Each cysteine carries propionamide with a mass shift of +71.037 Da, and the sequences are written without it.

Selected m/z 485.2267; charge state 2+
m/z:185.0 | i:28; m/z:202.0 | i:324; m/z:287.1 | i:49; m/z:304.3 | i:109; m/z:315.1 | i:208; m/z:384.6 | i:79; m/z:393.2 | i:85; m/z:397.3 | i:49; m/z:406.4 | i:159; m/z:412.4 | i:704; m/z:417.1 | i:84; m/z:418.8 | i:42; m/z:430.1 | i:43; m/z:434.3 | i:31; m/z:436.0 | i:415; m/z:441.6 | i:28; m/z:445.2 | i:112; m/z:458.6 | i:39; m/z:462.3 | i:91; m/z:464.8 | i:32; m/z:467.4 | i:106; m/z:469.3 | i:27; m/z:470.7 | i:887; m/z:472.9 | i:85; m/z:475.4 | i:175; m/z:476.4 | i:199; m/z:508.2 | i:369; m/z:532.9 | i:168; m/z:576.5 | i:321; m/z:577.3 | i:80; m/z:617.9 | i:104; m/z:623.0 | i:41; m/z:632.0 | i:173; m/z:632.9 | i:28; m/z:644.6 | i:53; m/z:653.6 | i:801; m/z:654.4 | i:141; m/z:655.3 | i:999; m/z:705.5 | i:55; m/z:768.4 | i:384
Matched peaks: y3 +SMR = 393.2, y4 +D = 508.2, y5 +F = 655.3, y6 +I = 768.4, y6 2+ = 384.6, y7 2+ +N = 441.6, b2 +SN = 202.0, b3 +I = 315.1, b4 +F = 462.3, b5 +D = 577.3, b2-NH3 = 185.0, b4-NH3 = 445.2, a3 = 287.1, a4 = 434.3, precursor-H2O 2+ = 476.4
Best hit: SNIFDSMR
Chance of being right: 0.99
Mods: none
Chemical formula: C40H64N12O14S
Calculated mass: 968.4386 Da
Share of listed intensity explained: 39%
Backbone bonds with an ion: 5 of 7
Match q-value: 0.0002
Observed mass: 968.439 Da

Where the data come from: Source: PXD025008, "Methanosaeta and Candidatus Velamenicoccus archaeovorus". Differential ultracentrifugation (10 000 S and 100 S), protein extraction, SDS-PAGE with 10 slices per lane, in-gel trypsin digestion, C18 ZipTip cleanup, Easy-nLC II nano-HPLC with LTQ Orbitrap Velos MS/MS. Protease used: trypsin. Fragmentation was carried out by CID, with LTQ Orbitrap Velos as the instrument. The fragment scans are low resolution (about ±0.5 m/z).